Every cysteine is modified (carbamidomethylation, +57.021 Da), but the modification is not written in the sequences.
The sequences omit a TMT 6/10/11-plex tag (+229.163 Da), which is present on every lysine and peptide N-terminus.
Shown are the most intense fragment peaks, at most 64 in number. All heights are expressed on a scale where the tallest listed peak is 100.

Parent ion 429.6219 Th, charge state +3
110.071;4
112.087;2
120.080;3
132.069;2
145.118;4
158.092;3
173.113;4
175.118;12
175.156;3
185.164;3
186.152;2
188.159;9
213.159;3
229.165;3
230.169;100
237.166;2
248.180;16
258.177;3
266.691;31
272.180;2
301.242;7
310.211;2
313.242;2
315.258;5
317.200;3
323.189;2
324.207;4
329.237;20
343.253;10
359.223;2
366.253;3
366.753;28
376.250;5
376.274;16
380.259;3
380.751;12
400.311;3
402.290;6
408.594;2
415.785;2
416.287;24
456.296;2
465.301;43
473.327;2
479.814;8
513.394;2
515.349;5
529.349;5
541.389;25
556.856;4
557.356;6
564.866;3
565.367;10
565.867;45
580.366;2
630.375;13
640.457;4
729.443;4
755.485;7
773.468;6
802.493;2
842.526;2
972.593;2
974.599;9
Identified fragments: 376.274 is y1 +K | 266.691 is y2++ +R | 324.207 is y3++ +D | 479.814 is y6++ +VLV | 329.237 is b1 +V | 541.389 is b3 +VL | 640.457 is b4 +V | 755.485 is b5 +D | 456.296 is b6++ +R | 515.349 is y2-NH3 | 258.177 is y2-NH3++ | 630.375 is y3-NH3 | 729.443 is y4-NH3 | 842.526 is y5-NH3 | 301.242 is a1 | 400.311 is a2 | 513.394 is a3 | 112.087 is imm. R-NH3 | 230.169 is whole tag
Likeliest peptide: VVLVDRK
P(correct): 99%
Modified residues: only the fixed ones | Chemical formula: C53[13C]8H109N13[15N]2O14 | Monoisotopic mass: 1285.8488 Da | Bond coverage: 5 of 6 | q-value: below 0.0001 | From protein: Desmoplakin (Dsp, E9Q557) | Organism: Mus musculus | Stretches of unproven order: V2-L3

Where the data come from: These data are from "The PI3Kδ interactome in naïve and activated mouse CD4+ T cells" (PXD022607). Biological source: Mus musculus. The digest was prepared with trypsin. MS instrument: Q Exactive Plus | fragmentation: HCD.